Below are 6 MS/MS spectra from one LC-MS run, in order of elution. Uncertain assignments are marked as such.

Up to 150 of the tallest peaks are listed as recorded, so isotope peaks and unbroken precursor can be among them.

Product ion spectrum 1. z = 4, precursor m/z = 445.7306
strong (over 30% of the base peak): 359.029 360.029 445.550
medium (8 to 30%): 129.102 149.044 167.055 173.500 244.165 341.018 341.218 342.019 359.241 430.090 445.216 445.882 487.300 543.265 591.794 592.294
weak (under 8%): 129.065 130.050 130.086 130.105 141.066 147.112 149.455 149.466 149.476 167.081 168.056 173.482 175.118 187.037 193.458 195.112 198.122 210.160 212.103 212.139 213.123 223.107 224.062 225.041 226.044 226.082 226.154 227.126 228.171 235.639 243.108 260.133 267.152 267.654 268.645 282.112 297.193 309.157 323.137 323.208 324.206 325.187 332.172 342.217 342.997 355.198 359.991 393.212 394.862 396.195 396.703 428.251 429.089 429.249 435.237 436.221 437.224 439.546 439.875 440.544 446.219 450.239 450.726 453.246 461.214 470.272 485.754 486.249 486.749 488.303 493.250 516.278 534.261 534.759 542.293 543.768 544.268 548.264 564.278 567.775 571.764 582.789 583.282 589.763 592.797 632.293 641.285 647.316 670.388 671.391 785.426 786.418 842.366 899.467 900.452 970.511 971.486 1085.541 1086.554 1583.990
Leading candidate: KVNQQPNAN[Deamidated]DKNSPPK
Estimated probability: 0.85
Could also be: KVNQQPN[Deamidated]ANDKNSPPK 0.15
Same sequence; the site is what is uncertain.
Peak identities under the best match:
  129.102 y1-H2O
  130.086 y1-NH3
  130.105 y1-H2O isotope
  147.112 y1
  210.160 b2-H2O
  226.154 y2-H2O
  227.126 b4-NH3++
  228.171 b2
  235.639 b4++
  244.165 y2
  323.208 y3-H2O
  324.206 b3-H2O
  325.187 b3-NH3
  341.218 y3
  342.217 b3
  393.212 y7++
  394.862 y11+++
  396.703 b7-NH3++
  428.251 y4
  450.726 y8++
  453.246 b4-NH3
  470.272 b4
  486.249 y9++
  486.749 y9++ isotope
  534.261 y10-H2O++
  534.759 y10-NH3++
  542.293 y5
  543.265 y10++
  543.768 y10++ isotope
  544.268 y10++ 2nd isotope
  582.789 y11-H2O++
  583.282 y11-NH3++
  591.794 y11++
  592.294 y11++ isotope
  592.797 y11++ 2nd isotope
  641.285 int PNAN[Deamidated]DK
  647.316 y12-NH3++
  670.388 y6
  785.426 y7
  900.452 y8
  971.486 y9
  1085.541 y10
  1086.554 y10 isotope

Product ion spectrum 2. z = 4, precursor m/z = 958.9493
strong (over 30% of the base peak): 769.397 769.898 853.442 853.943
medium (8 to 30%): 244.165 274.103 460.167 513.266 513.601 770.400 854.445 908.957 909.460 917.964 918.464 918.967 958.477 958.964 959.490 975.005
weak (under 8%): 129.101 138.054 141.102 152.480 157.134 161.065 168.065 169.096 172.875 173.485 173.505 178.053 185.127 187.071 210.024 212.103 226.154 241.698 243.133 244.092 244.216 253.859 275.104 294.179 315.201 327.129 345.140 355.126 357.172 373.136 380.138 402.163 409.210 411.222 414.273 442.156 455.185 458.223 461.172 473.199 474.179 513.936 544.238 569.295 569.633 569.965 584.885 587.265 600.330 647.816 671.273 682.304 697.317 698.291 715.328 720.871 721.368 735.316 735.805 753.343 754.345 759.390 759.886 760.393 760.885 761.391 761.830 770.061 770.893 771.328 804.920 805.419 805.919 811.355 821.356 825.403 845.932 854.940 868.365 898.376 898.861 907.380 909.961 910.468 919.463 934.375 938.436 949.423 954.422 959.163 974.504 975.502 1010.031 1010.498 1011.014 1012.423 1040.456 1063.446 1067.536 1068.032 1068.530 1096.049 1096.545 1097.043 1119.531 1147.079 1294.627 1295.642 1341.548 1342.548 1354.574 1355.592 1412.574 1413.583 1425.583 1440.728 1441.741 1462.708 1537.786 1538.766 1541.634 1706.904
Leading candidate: GEGESPPVN[Deamidated]GTDEAAGATGDAIEPAPPSQEAEAKGEVAPK selected as M+1
Estimated probability: 0.90
Peak identities:
  129.101 y1-H2O
  141.102 int PA-CO
  157.134 int AI-CO
  169.096 int PA
  185.127 int AI
  187.071 b2
  226.154 y2-H2O
  243.133 int IE
  244.092 b3
  244.165 y2
  274.103 int GES
  275.104 int GES isotope
  294.179 int PPV
  315.201 y3
  345.140 a4
  355.126 b4-H2O
  373.136 b4
  409.210 int PPVN[Deamidated]
  411.222 int AIEP
  414.273 y4
  442.156 b5-H2O
  460.167 b5
  461.172 b5 isotope
  513.266 y15+++
  513.601 y15+++ isotope
  513.936 y15+++ 2nd isotope
  569.295 y17+++
  569.633 y17+++ isotope
  569.965 y17+++ 2nd isotope
  600.330 y6
  720.871 y14++
  721.368 y14++ isotope
  753.343 b8
  754.345 b8 isotope
  760.393 y15-H2O++
  760.885 y15-NH3++
  761.391 y15-NH3++ isotope
  769.397 y15++
  769.898 y15++ isotope
  770.400 y15++ 2nd isotope
  804.920 y16++
  805.419 y16++ isotope
  805.919 y16++ 2nd isotope
  853.442 y17++
  853.943 y17++ isotope
  854.445 y17++ 2nd isotope
  854.940 y17++ 3rd isotope
  868.365 b9
  907.380 b10-H2O
  908.957 y18-H2O++
  909.460 y18-H2O++ isotope
  909.961 y18-H2O++ 2nd isotope
  910.468 y18-H2O++ 3rd isotope
  917.964 y18++
  918.464 y18++ isotope
  918.967 y18++ 2nd isotope
  919.463 y18++ 3rd isotope
  974.504 y19++
  975.005 y19++ isotope
  975.502 y19++ 2nd isotope
  1010.031 y20++
  1067.536 y21++
  1068.032 y21++ isotope
  1068.530 y21++ 2nd isotope
  1096.049 y22++
  1096.545 y22++ isotope
  1097.043 y22++ 2nd isotope
  1341.548 b14
  1342.548 b14 isotope
  1412.574 b15
  1413.583 b15 isotope
  1440.728 y14
  1441.741 y14 isotope
  1537.786 y15

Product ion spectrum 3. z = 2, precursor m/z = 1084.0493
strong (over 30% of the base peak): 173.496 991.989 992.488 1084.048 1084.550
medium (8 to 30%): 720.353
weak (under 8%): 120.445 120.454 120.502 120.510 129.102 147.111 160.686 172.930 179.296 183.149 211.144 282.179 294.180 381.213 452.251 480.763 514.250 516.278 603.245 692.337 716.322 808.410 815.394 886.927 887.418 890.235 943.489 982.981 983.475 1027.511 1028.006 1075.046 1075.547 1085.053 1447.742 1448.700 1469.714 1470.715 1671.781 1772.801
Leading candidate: LAPITSDPTEAAAVGAVEASFK plus a sodium ion in place of a proton (+21.982 Da), site not determined
Estimated probability: 0.90
Peak identities:
  129.102 y1-H2O
  147.111 y1
  183.149 int PI-CO
  211.144 int PI
  282.179 b3
  294.180 y2
  381.213 y3
  452.251 y4
  516.278 y11-H2O++
  720.353 b7
  808.410 y8
  886.927 y18++
  982.981 y20-H2O++
  983.475 y20-H2O++ isotope
  991.989 y20++
  992.488 y20++ isotope
  1027.511 y21++
  1028.006 y21++ isotope
  1075.046 p-H2O++
  1075.547 p-NH3++
  1084.048 p++
  1084.550 p++ isotope
  1085.053 p++ 2nd isotope
  1447.742 y15
  1469.714 b16-H2O
  1470.715 b16-H2O isotope
  1671.781 y17
  1772.801 y18

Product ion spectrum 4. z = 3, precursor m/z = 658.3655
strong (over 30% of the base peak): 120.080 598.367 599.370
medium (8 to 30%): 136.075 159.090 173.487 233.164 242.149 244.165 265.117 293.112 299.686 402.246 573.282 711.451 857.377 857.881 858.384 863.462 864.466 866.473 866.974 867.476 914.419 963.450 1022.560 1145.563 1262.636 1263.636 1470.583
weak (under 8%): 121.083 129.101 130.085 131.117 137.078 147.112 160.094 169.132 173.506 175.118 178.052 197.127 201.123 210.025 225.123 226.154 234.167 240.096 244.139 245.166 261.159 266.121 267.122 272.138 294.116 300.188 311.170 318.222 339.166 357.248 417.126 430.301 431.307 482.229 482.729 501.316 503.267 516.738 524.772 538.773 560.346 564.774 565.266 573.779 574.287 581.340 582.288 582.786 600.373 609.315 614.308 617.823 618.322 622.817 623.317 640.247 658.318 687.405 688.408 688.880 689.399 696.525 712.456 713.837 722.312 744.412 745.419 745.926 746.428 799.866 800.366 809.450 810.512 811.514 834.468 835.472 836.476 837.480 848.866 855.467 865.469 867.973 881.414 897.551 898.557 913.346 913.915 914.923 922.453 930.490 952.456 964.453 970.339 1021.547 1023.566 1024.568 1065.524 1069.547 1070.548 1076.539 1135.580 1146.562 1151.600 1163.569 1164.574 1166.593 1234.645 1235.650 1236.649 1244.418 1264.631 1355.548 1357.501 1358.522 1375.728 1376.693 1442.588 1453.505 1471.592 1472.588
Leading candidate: LQNQLQTDLSVIPVINR with a sodium ion in place of a proton (+21.982 Da) (unlocalised)
Estimated probability: 0.90
Peak identities:
  175.118 y1
  225.123 b2-NH3
  242.149 b2
  272.138 y2-NH3
  299.686 y5++
  300.188 y5++ isotope
  339.166 b3-NH3
  402.246 y3
  501.316 y4
  581.340 y5-NH3
  598.367 y5
  599.370 y5 isotope
  600.373 y5 2nd isotope
  688.880 y12++
  711.451 y6
  712.456 y6 isotope
  745.419 y13++
  745.926 y13++ isotope
  746.428 y13++ 2nd isotope
  809.450 y14++
  810.512 y7
  811.514 y7 isotope
  866.473 y15++
  866.974 y15++ isotope
  867.476 y15++ 2nd isotope
  867.973 y15++ 3rd isotope
  897.551 y8
  898.557 y8 isotope
  930.490 y16++
  963.450 b8
  964.453 b8 isotope
  1076.539 b9
  1145.563 b10-H2O
  1146.562 b10-H2O isotope
  1163.569 b10
  1164.574 b10 isotope
  1234.645 a11
  1235.650 a11 isotope
  1236.649 a11 2nd isotope
  1262.636 b11
  1263.636 b11 isotope
  1264.631 b11 2nd isotope
  1375.728 b12

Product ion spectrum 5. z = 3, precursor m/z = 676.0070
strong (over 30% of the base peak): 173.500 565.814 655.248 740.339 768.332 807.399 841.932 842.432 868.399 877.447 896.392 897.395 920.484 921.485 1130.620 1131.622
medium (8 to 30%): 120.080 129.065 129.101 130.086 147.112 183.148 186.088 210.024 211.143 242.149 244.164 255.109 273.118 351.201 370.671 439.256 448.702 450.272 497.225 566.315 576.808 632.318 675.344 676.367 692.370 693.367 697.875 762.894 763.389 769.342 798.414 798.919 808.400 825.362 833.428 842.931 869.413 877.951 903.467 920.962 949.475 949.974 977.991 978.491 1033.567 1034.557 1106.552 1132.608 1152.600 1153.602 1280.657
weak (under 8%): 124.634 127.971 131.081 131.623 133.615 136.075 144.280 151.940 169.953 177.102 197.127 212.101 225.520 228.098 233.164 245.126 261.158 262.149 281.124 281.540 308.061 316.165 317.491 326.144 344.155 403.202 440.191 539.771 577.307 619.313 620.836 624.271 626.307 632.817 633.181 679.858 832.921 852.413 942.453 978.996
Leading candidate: no confident match

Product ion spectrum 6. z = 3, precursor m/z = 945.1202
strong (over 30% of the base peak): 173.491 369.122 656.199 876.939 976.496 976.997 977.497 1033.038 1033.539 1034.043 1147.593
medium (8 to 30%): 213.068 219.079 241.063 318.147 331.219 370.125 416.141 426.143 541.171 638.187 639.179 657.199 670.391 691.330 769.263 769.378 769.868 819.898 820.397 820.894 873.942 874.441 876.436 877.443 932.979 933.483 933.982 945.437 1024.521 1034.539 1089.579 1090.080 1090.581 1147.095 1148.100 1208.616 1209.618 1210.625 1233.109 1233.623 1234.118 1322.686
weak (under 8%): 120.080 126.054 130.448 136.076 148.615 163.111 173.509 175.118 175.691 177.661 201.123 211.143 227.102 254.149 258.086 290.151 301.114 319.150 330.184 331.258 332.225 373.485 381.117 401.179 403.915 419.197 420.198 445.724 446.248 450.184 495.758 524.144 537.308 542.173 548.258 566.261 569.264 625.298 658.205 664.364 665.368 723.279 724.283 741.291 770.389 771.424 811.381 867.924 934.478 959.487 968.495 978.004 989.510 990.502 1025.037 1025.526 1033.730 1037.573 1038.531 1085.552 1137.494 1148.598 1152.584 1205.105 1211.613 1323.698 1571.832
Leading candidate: C[Pyro-carbamidomethyl]PQGDDILSILTGVNYDVSNKDDRR
Estimated probability: 0.75
Peak identities:
  136.076 imm Y
  175.118 y1
  201.123 int LS
  213.068 a2
  241.063 b2
  301.114 int QGD
  331.219 y2
  332.225 y2 isotope
  369.122 b3
  370.125 b3 isotope
  416.141 int QGDD
  426.143 b4
  445.724 y7++
  446.248 y3
  524.144 b5-NH3
  541.171 b5
  542.173 b5 isotope
  625.298 y10-H2O++
  638.187 b6-H2O
  639.179 b6-NH3
  656.199 b6
  657.199 b6 isotope
  658.205 b6 2nd isotope
  691.330 y11++
  769.378 y13++
  811.381 y14-NH3++
  819.898 y14++
  820.397 y14++ isotope
  820.894 y14++ 2nd isotope
  867.924 y15-NH3++
  876.436 y15++
  876.939 y15++ isotope
  877.443 y15++ 2nd isotope
  932.979 y16++
  933.483 y16++ isotope
  933.982 y16++ 2nd isotope
  934.478 y16++ 3rd isotope
  976.496 y17++
  976.997 y17++ isotope
  977.497 y17++ 2nd isotope
  978.004 y17++ 3rd isotope
  989.510 y8
  1024.521 y18-NH3++
  1033.038 y18++
  1033.539 y18++ isotope
  1034.043 y18++ 2nd isotope
  1034.539 y18++ 3rd isotope
  1089.579 y19++
  1090.080 y19++ isotope
  1090.581 y19++ 2nd isotope
  1147.095 y20++
  1147.593 y20++ isotope
  1148.100 y20++ 2nd isotope
  1148.598 y20++ 3rd isotope
  1233.109 y22++

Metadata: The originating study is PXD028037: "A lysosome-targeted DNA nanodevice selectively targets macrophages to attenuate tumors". Organism(s): Mus musculus. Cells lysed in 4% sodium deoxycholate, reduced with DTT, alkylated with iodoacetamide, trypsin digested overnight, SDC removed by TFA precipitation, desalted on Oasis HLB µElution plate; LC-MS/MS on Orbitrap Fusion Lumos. Proteins were proteolysed with trypsin. Acquisition: HCD on Orbitrap Fusion Lumos.